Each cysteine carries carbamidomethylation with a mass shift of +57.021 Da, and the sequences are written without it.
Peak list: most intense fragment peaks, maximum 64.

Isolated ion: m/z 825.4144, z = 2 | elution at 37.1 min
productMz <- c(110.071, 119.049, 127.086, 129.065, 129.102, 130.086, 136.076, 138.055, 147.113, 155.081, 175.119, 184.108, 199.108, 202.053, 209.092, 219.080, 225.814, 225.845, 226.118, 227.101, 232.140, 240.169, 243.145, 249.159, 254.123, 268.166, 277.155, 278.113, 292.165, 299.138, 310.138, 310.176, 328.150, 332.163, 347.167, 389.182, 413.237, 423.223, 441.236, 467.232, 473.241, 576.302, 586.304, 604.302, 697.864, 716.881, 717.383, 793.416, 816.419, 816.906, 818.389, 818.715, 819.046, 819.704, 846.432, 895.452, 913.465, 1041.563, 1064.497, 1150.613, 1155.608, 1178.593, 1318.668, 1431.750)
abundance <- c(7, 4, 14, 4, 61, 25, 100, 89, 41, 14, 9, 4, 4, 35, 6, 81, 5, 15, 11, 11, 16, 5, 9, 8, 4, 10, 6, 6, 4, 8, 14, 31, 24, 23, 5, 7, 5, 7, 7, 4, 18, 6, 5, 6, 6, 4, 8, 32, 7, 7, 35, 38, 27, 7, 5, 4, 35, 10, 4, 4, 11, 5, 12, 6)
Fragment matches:
y1-H2O: 129.102
y1-NH3: 130.086
immonium Y: 136.076
y1: 147.113
b2-CH4SO: 155.081
b2: 219.080
b3-CH4SO: 268.166
y2-H2O: 292.165
int PET-H2O: 310.138
y2: 310.176
int PET: 328.150
b3: 332.163
int PETI: 441.236
y3: 473.241
precursor-CH4SO++: 793.416
y6: 816.419
precursor-NH3++: 816.906
y7-H2O: 895.452
y7: 913.465
y8: 1041.563
y9: 1155.608
y10: 1318.668
y11: 1431.750
Possible identities:
- AM[+15.9949]IYNKPETIYYK [secure]
PTMs: oxidation on M2
Molecular formula: C77H116N16O22S
Calculated mass: 1648.8171 Da
Mass error: -1.7 ppm
Intensity explained: 55%
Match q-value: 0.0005

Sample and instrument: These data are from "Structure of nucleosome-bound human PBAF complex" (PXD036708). The analysed material came from Homo sapiens. Recorded for this sample: strain: Expi293F; material: purified recombinant PBAF complex bound to acetylated nucleosome; treatment: DSS cross-linking with ADP-BeF3. Proteins were cut into peptides with trypsin. Spectra were acquired by HCD fragmentation; the instrument was Q Exactive.